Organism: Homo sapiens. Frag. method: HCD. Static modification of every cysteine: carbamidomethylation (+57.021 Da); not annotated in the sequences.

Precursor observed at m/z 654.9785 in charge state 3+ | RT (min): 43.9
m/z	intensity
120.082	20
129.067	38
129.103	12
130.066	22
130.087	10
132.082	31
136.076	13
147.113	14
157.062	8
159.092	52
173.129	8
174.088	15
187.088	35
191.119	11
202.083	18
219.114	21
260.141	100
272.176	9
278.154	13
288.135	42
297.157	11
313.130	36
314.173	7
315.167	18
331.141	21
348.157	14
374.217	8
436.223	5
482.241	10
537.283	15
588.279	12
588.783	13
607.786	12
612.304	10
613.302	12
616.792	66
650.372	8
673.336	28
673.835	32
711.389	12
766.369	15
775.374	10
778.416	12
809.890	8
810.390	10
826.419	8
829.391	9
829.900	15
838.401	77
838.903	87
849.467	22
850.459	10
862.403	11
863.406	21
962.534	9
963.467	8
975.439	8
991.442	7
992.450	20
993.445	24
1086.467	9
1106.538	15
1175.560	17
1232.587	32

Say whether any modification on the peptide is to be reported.
Nope.

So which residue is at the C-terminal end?
Lysine, symbol K.

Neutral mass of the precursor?
1961.914 Da. Working: subtract the proton mass 1.00728 from the m/z, then multiply by 3.

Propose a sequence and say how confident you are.
TWGSWIGPDHDKFSAMK
Estimated probability: 99%
Could also be: none

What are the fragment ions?
147.113  y1
278.154  y2
436.223  y4
711.389  y6
826.419  y7
963.467  y8
482.241  y8 2+
1175.560  y10
588.279  y10 2+
1232.587  y11
616.792  y11 2+
673.336  y12 2+
766.369  y13 2+
809.890  y14 2+
838.401  y15 2+
288.135  b2
129.103  y1-H2O
130.087  y1-NH3
607.786  y11-H2O 2+
829.391  y15-H2O 2+
260.141  a2
313.130  internal WGS-H2O
331.141  internal WGS
120.082  imm F
159.092  imm W
588.783  y10 2+ isotope
673.835  y12 2+ isotope
810.390  y14 2+ isotope
829.900  y15-H2O 2+ isotope
838.903  y15 2+ isotope

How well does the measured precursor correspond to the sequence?
Calculated m/z: 654.9771; error: +2.2 ppm.

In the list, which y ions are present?
y1, y2, y4, y6, y7, y8, y10, y11, y12, y13, y14 and y15.